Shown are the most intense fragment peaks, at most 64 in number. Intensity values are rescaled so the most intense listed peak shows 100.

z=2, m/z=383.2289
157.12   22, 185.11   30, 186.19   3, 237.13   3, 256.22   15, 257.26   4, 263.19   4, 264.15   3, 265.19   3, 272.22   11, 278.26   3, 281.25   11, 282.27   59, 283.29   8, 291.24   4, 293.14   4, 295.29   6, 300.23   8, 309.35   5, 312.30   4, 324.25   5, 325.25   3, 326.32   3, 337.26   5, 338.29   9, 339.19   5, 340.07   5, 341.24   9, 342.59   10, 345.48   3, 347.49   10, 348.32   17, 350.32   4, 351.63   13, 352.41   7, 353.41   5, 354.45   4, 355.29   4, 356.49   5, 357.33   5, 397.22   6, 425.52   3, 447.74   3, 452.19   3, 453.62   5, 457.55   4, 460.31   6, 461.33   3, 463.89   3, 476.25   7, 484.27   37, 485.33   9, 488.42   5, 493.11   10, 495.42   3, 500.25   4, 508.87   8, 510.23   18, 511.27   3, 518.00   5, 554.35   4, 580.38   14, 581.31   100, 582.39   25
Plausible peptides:
- AIALDPR[Label:13C(6)15N(4)] (99%)
Modified residues: a heavy SILAC label on R7
Formula: C27[13C]6H58N6[15N]4O10
Mass error: +1.6 ppm
Explained intensity: 53%
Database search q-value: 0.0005
Order not fixed by the main ion series: A1-I2, P6-R7
Fragment matches: [(157.12, "a2"), (185.11, "y1 or b2"), (256.22, "b3"), (282.27, "y2"), (341.24, "a4"), (397.22, "y3"), (484.27, "b5"), (485.33, "b5 M+1"), (510.23, "y4"), (511.27, "y4 M+1"), (581.31, "y5"), (582.39, "y5 M+1")]

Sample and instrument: Sample from Homo sapiens. Recorded for this sample: strain: RPE-1; material: cell lysate; extract: GFP nanotrap immunoprecipitation; silac channels: GFP (light), GFP-SNX3 (medium), GFP-SNX12 (heavy). The sample was digested using trypsin. Acquisition details: instrument LTQ Orbitrap Velos, fragmentation CID. Expect fragment mass errors of up to 0.5 m/z.